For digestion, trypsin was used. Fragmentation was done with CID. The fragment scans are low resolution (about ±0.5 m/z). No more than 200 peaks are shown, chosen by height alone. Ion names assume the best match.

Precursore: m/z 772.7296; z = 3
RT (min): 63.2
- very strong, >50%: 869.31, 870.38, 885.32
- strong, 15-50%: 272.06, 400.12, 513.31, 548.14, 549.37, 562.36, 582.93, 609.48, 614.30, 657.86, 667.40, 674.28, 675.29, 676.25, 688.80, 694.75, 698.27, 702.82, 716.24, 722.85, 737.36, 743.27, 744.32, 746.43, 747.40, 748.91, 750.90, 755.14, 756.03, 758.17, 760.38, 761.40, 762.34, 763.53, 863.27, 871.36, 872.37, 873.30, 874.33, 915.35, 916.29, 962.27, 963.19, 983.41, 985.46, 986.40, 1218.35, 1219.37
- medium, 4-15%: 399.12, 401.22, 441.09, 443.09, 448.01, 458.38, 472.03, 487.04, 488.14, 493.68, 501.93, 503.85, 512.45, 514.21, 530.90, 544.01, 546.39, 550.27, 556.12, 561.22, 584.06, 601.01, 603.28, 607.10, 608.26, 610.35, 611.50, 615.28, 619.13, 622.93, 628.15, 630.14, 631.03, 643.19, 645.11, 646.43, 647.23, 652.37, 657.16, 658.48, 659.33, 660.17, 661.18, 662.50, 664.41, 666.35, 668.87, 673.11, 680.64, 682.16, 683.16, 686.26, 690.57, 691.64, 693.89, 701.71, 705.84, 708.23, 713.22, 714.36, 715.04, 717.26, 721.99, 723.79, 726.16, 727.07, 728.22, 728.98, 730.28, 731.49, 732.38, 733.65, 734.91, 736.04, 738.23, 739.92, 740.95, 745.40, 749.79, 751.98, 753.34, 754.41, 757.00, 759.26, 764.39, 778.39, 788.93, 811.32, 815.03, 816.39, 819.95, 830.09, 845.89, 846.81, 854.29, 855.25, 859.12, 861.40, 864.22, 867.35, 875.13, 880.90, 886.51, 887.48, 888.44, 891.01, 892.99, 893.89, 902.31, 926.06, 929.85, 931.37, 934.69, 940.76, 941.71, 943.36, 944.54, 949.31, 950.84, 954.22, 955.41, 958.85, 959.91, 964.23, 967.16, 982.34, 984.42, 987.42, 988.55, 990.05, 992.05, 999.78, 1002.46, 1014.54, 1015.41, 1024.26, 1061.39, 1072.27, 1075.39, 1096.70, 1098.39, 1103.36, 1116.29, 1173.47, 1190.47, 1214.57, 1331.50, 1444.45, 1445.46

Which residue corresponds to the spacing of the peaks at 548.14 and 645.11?
The spacing comes out at 96.97. That corresponds to proline (P), residue mass 97.05.

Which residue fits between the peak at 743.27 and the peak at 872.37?
With a residue mass of 129.04, glutamate (E) matches the gap of 129.10.

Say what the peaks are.
y2 272.06 | y3 400.12 | y4 513.31 | y5 614.30 | y6 743.27 | y7 872.37 | y8 985.46 | y15²⁺ 885.32 | b4 548.14 | b5 645.11 | b9 1103.36 | b10 1218.35 | b11 1331.50 | b11²⁺ 666.35 | b15²⁺ 902.31 | b16²⁺ 958.85 | b5-NH3 628.15 | b7-H2O 855.25 | b12²⁺ or y12²⁺ 722.85 | y4+i 514.21 | y5+i 615.28 | y6+i 744.32 | b10+i 1219.37

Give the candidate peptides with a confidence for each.
FREDPIDETDILEETLKPR [99%]

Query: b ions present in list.
b4, b5, b9, b10, b11, b15 and b16.

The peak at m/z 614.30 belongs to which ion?
m/z 614.30, ion y5, the last 5 residues (TLKPR), charge 1+.